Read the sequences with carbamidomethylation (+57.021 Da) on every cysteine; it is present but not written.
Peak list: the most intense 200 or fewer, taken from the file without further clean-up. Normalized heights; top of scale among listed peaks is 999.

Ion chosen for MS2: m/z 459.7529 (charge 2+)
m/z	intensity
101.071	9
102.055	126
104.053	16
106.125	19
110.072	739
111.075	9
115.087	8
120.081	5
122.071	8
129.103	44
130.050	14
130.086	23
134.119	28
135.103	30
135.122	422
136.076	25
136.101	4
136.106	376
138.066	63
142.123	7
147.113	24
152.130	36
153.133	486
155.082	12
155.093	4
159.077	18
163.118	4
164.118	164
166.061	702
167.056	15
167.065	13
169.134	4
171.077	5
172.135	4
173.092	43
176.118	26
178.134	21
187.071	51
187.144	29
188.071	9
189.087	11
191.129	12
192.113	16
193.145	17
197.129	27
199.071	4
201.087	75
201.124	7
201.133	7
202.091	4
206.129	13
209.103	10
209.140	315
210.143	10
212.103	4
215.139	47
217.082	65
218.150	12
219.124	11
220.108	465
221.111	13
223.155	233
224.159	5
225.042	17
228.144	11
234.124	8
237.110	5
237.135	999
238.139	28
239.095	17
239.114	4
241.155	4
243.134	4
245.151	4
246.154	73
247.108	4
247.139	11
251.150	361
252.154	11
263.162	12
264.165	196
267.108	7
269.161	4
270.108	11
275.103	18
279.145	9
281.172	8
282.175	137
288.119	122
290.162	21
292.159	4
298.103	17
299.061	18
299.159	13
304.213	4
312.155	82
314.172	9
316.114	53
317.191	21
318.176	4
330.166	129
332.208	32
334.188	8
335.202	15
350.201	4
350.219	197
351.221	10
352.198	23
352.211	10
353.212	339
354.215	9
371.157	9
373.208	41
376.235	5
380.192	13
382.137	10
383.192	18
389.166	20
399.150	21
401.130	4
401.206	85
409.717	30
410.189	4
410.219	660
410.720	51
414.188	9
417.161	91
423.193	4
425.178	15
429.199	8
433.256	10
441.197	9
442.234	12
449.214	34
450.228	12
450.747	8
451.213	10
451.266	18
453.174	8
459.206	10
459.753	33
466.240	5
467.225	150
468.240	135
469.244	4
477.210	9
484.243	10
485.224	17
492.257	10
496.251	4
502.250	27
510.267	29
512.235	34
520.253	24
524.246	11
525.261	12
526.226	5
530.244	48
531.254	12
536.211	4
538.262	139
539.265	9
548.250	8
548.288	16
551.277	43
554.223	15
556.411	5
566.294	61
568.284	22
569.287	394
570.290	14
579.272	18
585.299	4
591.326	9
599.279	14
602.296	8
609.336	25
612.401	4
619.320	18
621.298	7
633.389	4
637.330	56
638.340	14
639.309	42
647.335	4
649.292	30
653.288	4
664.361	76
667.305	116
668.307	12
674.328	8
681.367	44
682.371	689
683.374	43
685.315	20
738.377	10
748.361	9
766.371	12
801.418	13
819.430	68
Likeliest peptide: VHLTDAEK[+6.0201]
Probability correct: 99%
Mods: a heavy SILAC label on K8 | Calculated monoisotopic mass: 917.4914 Da | Precursor error: -0.1 ppm | Backbone bonds with an ion: 7 of 7 | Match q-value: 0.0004 | Neutral mass: 917.491 Da | Stretches of unproven order: none
Peak identities: 237.135 b2; 110.072 imm. H; 682.371 y6; 410.219 y7^2; 153.133 y1; 135.122 y1-H2O; 569.287 y5; 136.106 y1-NH3; 251.150 HL internal; 353.212 y3; 209.140 a2; 223.155 HL-CO internal; 350.219 b3; 264.165 y2-H2O; 467.225 HLTD internal; 282.175 y2; 468.240 y4; 330.166 LTD internal; 102.055 imm. E; 288.119 TDA internal; 417.161 TDAE internal; 401.206 LTDA internal; 312.155 LTD-H2O internal; 664.361 y6-H2O; 201.087 AE internal; 819.430 y7; 217.082 TD internal; 566.294 b5; 637.330 b6; 316.114 DAE internal; 410.720 y7^2 iso1; 187.071 DA internal; 215.139 LT internal; 683.374 y6 iso1; 551.277 y5-H2O; 173.092 AE-CO internal; 459.753 prec^2; 332.208 b3-H2O; 187.144 LT-CO internal; 238.139 b2 iso1; 197.129 LT-H2O internal; 609.336 a6; 352.198 HLT internal; 159.077 DA-CO internal; 619.320 b6-H2O; 451.266 b4; 298.103 DAE-H2O internal; 548.288 b5-H2O; 335.202 y3-H2O; 570.290 y5 iso1; 801.418 y7-H2O; 766.371 b7; 450.228 y4-H2O; 219.124 b2-H2O; 189.087 TD-CO internal; 252.154 HL internal iso1; 270.108 TDA-H2O internal; 351.221 b3 iso1; 738.377 a7; 451.213 y4-NH3; 210.143 a2 iso1; 433.256 b4-H2O; 748.361 b7-H2O; 111.075 imm. H iso1; 354.215 y3 iso1; 334.188 HLT-H2O internal; 450.747 prec-H2O^2; 224.159 HL-CO internal iso1; 199.071 TD-H2O internal; 202.091 AE internal iso1; 469.244 y4 iso1

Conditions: The material is from Mus musculus. Conditions of this sample: treatment: germ-free. Proteolytic enzyme: trypsin. Peptides were fragmented with HCD.